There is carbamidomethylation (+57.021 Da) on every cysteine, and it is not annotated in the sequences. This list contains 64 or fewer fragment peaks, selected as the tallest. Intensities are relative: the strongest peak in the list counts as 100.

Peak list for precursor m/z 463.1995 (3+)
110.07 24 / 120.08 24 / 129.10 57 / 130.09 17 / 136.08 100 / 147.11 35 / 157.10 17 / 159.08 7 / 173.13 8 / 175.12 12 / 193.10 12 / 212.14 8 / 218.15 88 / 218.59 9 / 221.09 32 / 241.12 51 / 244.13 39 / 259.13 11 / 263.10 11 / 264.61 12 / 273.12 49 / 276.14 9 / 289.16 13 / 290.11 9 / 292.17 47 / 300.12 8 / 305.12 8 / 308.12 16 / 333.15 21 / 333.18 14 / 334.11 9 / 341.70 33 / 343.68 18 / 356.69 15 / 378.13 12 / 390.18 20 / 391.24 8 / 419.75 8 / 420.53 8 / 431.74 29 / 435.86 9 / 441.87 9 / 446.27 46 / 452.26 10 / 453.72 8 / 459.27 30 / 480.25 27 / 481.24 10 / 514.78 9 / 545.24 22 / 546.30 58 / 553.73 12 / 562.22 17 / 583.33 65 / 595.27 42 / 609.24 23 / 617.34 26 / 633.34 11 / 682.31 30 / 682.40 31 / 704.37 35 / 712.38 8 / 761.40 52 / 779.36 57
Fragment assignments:
147.11 y1
218.15 y2
333.18 y3
480.25 y4
595.27 y5
682.31 y6
779.36 y7
390.18 y7++
276.14 b2
609.24 b5
305.12 b5++
129.10 y1-H2O
130.09 y1-NH3
212.14 b2-CH4SO
545.24 b5-CH4SO
441.87 precursor-CH4SO+++
300.12 internal PSD
334.11 internal GEM[+15.9949]
378.13 internal DFD
562.22 internal PSDFD
120.08 Imm-F
Best hit: M[+15.9949]KGEM[+15.9949]PSDFDAK, confident
Share of listed intensity explained: 34%
Observed mass: 1386.577 Da
Order not shown by the fragments: M1-K2, G3-M5

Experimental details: Digestion was done with trypsin. Acquisition details: instrument Orbitrap Exploris 480, fragmentation HCD.